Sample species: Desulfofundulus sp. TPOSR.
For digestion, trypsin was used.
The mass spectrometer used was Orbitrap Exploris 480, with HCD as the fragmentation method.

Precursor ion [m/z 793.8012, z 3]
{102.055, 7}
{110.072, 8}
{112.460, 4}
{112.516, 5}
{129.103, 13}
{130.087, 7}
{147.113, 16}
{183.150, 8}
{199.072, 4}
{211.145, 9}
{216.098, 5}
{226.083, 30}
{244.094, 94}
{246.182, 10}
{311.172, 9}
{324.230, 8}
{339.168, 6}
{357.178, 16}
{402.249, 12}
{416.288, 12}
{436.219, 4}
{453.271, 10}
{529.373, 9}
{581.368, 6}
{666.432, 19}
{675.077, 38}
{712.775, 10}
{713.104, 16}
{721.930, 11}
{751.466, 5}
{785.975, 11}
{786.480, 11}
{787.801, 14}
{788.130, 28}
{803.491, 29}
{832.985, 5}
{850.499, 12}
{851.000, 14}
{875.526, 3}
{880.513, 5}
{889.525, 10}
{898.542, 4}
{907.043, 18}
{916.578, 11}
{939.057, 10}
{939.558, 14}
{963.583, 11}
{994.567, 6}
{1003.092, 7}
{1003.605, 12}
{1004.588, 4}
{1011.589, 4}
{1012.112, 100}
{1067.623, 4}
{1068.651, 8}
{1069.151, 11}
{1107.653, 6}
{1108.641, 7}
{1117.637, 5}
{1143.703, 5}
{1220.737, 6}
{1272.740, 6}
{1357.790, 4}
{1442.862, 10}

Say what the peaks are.
y1 +K 147.113, y2 +V 246.182, y4 +GI 416.288, y5 +I 529.373, y6 +H 666.432, y7 +H 803.491, y7++ 402.249, y8 +I 916.578, y10 +NL 1143.703, y11 +E 1272.740, y13 +GI 1442.862, y13++ 721.930, y14++ +K 785.975, y15++ +E 850.499, y16++ +L 907.043, y17++ +L 963.583, y18++ +P 1012.112, y18+++ 675.077, y19++ +L 1068.651, y19+++ 712.775, b2 +EN 244.094, b3 +L 357.178, b9 994.567, b10 +I 1107.653, y1-H2O 129.103, y1-NH3 130.087, y18-NH3++ 1003.605, b2-H2O 226.083, b3-H2O 339.168, b4-H2O 436.219, a1 102.055, a2 216.098, prec-H2O+++ 787.801, prec-NH3+++ 788.130, int. LP-CO 183.150, int. LP 211.145, int. LPL 324.230, int. PLLE 453.271, int. PLLEK 581.368, imm(H) 110.072, y19+++ isotope 713.104, y14++ isotope 786.480, y15++ isotope 851.000, y19++ isotope 1069.151

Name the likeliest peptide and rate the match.
ENLPLLEKGIENLIHHIGIVK
Confidence: firm, 99%